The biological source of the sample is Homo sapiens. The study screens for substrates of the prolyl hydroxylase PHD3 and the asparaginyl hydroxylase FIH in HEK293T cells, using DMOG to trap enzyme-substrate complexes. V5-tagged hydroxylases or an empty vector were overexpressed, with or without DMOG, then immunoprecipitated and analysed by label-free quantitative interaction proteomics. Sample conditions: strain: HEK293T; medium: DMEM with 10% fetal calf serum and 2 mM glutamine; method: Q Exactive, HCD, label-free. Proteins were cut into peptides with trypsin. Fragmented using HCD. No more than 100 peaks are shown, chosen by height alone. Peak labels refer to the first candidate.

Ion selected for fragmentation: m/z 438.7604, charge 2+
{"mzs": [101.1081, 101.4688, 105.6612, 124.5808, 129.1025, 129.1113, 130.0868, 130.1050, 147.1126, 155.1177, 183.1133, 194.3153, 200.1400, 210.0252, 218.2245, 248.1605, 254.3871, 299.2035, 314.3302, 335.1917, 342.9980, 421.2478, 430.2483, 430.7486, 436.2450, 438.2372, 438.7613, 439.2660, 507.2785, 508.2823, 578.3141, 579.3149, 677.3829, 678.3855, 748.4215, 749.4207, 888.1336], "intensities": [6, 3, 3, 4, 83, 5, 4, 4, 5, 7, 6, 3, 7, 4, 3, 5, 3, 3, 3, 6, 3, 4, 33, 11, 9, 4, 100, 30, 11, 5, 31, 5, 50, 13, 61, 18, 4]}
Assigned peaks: 147.1126 y1+ +K, 248.1605 y2+ +T, 335.1917 y3+ +S, 436.2450 y4+ +T, 507.2785 y5+ +A, 578.3141 y6+ +A, 677.3829 y7+ +V, 748.4215 y8+ +A, 200.1400 b2+ +KA, 299.2035 b3+ +V, 129.1025 y1-H2O+, 130.0868 y1-NH3+, 183.1133 b2-NH3+, 101.1081 a1+, 430.2483 precursor-NH3++, 438.7613 precursor++, 130.1050 y1-H2O+ isotope, 430.7486 precursor-NH3++ isotope, 439.2660 precursor++ isotope, 508.2823 y5+ isotope, 579.3149 y6+ isotope, 678.3855 y7+ isotope, 749.4207 y8+ isotope
Peptide call: KAVAATSTK
Reliability: very strong, 99%
Mods: none
Calculated monoisotopic mass: 875.5076 Da
Bond coverage: 8 of 8
Protein match: SEC23-interacting protein (SEC23IP, Q9Y6Y8)
Stretches of unproven order: none